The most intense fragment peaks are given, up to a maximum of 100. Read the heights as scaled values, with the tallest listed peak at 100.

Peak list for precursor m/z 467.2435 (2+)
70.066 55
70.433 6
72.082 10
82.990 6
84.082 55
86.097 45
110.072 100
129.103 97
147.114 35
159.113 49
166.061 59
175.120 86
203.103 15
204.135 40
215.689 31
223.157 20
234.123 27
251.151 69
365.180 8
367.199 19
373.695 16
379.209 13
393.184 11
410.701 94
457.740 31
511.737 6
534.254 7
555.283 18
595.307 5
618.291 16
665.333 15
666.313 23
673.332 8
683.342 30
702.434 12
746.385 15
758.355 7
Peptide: IHQSTYGK
Match confidence: 99%
Elemental formula: C41H64N12O13
Theoretical neutral mass: 932.4716 Da
Mass error: +0.9 ppm
Explained intensity: 58%
Backbone bonds with an ion: 6 of 7
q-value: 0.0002
From protein: Protein HIRA (Hira, Q61666)
Residues: 374-381
Taxon: Mus musculus
Residues the ladder does not order: S4-T5
Matched peaks:
84.082 K-NH3 immonium
86.097 L/I immonium
110.072 H immonium
129.103 y(1)-H2O
147.114 y(1)
204.135 y(2)
223.157 a(2)
251.151 b(2)
367.199 y(3)
379.209 b(3)
410.701 y(7)++
555.283 y(5)
665.333 y(6)-H2O
666.313 y(6)-NH3
683.342 y(6)

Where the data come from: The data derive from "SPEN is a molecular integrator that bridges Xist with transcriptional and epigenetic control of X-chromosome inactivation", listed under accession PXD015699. Derived from Mus musculus. The sample: material: nuclear extract; extract: GFP-trap immunoprecipitate. The peptides come from proteins digested with trypsin. Fragmentation by HCD; spectra measured on Q Exactive HF-X.